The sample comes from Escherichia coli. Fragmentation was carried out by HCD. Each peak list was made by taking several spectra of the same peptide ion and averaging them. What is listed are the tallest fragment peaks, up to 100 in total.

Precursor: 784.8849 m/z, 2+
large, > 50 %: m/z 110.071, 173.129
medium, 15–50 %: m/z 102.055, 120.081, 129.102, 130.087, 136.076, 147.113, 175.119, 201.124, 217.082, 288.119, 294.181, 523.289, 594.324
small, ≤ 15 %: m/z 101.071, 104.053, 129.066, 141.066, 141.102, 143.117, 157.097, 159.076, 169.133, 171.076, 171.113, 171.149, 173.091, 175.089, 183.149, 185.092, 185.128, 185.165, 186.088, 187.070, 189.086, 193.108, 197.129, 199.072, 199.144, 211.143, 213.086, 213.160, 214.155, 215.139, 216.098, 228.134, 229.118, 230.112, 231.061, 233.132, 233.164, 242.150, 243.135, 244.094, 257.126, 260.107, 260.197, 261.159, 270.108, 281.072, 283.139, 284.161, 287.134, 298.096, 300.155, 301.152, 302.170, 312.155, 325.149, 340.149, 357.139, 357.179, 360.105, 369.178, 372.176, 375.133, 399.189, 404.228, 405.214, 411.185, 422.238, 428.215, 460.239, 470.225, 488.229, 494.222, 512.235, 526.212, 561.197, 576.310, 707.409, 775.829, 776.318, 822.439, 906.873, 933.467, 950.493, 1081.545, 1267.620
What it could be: {"SLTN(deam)AMQDIATQFK": "very high, 99%"}
Modifications: deamidation on N4 | Elemental formula: C67H109N17O24S | Theoretical neutral mass: 1567.7552 Da | Protein: Molybdate-binding protein ModA (modA, P37329) | Location: 36-49 | Residues the ladder does not order: S1-L2, N4-A5
Explained peaks:
mz,ion
147.113,y1
294.181,y2
422.238,y3
523.289,y4
594.324,y5
707.409,y6
822.439,y7
950.493,y8
1081.545,y9
1267.620,y11
201.124,b2
302.170,b3
488.229,b5
129.102,y1-H2O
130.087,y1-NH3
404.228,y3-H2O
405.214,y3-NH3
576.310,y5-H2O
933.467,y8-NH3
284.161,b3-H2O
399.189,b4-H2O
470.225,b5-H2O
173.129,a2
460.239,a5
270.108,internal-TN(deam)A-H2O
283.139,internal-ATQ-H2O
288.119,internal-TN(deam)A
300.155,internal-DIA
301.152,internal-ATQ
357.179,internal-QDI
375.133,internal-MQD
428.215,internal-QDIA
101.071,imm. Q
104.053,imm. M
120.081,imm. F